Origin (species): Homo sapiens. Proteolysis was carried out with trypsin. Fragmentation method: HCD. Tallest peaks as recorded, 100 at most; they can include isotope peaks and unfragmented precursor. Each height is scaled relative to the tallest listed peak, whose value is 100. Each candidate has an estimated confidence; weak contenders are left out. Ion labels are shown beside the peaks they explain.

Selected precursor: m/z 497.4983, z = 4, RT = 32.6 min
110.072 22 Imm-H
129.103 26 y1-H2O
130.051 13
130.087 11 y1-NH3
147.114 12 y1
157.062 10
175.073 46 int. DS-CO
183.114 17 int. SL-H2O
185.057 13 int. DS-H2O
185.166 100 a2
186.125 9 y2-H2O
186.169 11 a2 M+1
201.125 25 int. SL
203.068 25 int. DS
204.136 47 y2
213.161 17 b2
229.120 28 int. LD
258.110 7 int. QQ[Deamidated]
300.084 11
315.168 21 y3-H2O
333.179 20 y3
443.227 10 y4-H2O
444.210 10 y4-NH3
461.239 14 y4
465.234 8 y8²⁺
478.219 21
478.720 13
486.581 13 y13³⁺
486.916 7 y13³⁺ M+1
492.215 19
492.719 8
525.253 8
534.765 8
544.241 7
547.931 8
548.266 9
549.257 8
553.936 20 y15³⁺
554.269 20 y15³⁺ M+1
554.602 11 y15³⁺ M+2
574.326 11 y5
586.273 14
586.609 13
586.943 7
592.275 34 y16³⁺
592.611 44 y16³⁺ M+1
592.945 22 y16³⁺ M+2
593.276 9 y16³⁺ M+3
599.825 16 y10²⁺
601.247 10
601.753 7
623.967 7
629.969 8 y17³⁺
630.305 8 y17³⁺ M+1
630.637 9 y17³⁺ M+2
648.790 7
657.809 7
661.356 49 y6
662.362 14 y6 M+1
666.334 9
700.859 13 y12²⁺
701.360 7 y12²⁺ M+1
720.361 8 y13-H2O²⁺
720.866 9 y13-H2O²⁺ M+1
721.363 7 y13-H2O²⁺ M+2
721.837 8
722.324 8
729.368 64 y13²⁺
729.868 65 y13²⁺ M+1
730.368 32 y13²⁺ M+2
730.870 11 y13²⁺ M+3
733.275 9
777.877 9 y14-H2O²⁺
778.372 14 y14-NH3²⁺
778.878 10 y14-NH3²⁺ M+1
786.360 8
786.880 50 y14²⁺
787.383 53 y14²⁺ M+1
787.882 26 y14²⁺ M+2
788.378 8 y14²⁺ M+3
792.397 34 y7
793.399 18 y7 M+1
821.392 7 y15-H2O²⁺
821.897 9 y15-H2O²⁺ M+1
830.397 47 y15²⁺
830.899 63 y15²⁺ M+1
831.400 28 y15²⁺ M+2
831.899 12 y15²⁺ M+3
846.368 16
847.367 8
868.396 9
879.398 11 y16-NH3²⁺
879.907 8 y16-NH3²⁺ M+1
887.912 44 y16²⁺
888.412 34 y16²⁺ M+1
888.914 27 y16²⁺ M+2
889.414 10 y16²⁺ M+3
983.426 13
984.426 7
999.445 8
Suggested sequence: VLDSDGSDRLHMSLQQ[Deamidated]GK
How sure: secure, 98%
Other possibilities: nothing close
Modifications: deamidation on Q16; Formula: C81H135N25O31S; Calculated monoisotopic mass: 1985.9477 Da; Error: +8.3 ppm; Share of listed intensity explained: 83%; Organism: Homo sapiens; Residues the ladder does not order: S7-D8, R9-L10